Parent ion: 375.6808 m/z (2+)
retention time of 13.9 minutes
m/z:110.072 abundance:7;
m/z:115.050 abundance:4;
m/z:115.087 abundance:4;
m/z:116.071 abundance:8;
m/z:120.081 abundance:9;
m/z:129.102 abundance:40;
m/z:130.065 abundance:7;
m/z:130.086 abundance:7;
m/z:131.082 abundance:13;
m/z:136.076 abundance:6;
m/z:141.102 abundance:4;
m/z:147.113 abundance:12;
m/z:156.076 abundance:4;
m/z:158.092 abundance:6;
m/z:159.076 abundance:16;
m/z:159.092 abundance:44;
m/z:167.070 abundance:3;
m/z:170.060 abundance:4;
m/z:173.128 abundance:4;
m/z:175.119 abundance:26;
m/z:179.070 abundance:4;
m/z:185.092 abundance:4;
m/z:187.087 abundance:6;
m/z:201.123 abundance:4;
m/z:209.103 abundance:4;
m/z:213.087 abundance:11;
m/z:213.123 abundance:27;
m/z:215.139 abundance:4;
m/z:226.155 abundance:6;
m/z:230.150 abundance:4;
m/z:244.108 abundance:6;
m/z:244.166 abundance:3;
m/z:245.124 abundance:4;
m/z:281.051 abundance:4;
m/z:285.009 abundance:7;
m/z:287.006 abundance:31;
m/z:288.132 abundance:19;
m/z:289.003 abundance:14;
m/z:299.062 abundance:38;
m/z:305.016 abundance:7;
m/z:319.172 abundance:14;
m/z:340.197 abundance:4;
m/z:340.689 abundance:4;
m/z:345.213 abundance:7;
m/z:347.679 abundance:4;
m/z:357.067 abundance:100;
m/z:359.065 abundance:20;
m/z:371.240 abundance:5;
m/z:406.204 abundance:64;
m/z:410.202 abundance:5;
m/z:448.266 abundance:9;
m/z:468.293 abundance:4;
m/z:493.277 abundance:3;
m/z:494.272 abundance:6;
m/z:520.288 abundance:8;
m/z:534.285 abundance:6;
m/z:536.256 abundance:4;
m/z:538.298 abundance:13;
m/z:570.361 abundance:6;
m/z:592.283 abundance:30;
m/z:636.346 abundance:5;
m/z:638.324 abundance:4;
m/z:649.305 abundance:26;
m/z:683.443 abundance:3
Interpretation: TGWSGSR
ID confidence: very strong, 99%
PTMs: none
Calculated monoisotopic mass: 749.3457 Da
Precursor error: +1.9 ppm
Share of listed intensity explained: 33%
Cleavages seen: 5 of 6
Neutral mass: 749.347 Da
Order taken from the database: G5-S6
Identified fragments: 175.12: y1 +R, 319.17: y3 +GS, 406.20: y4 +S, 592.28: y5 +W, 649.31: y6 +G, 159.08: b2 +TG, 158.09: y1-NH3, 245.12: y2-NH3, 288.13: y5-NH3++, 131.08: a2, 159.09: immonium W

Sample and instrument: Organism: Phaffia rhodozyma. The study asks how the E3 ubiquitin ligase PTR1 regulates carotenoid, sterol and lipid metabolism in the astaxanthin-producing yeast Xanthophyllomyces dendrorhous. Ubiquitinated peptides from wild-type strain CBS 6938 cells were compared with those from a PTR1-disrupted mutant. Sample details: strain: CBS 6938; material: cells; time: 12 h culture; extract: K-ε-GG ubiquitin remnant peptide enrichment. The proteins underwent trypsin digestion. Fragmentation: HCD; instrument: Q Exactive HF-X.